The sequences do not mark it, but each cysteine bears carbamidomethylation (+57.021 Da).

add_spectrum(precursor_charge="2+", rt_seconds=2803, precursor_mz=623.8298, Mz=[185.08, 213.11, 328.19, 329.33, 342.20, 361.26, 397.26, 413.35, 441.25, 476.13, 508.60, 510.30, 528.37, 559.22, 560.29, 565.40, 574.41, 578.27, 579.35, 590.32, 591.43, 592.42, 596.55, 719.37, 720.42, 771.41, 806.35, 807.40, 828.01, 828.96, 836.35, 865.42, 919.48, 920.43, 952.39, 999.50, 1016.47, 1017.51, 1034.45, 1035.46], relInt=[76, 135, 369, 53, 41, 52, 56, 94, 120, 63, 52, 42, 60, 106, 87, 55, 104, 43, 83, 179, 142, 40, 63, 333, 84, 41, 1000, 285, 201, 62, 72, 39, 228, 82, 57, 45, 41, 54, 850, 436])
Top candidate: VLDLSENDITK (confident)
Chemical formula: C53H91N13O21; Bond coverage: 9 of 10
What each peak is:
  806.35 y7+
  1034.45 y9+
  1035.46 y9+ iso1
  328.19 b3+
  719.37 y6+
  807.40 y7+ iso1
  919.48 y8+
  590.32 y5+
  213.11 b2+
  441.25 b4+
  574.41 y10++
  413.35 a4+
  720.42 y6+ iso1
  920.43 y8+ iso1
  185.08 a2+
  476.13 y4+
  528.37 b5+
  565.40 y10-H2O++
  1017.51 y9-NH3+
  361.26 y3+
  999.50 b9+
  510.30 b5-H2O+
  1016.47 y9-H2O+
  771.41 b7+

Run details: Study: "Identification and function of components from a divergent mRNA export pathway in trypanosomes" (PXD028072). Source species: Trypanosoma cruzi Dm28c. The study looks for protein interactors of the mRNA export factors TcSub2 and TceIF4AIII in Trypanosoma cruzi, to find new parts of the trypanosome mRNA maturation and export machinery. Each bait purification is paired with a wild-type control purification. Recorded for this sample: strain: Dm28c; genotype: wild type. Digestion was done with trypsin. Mass spectrometer used: LTQ Orbitrap XL ETD. MS2 resolution: low (0.5 m/z tolerance).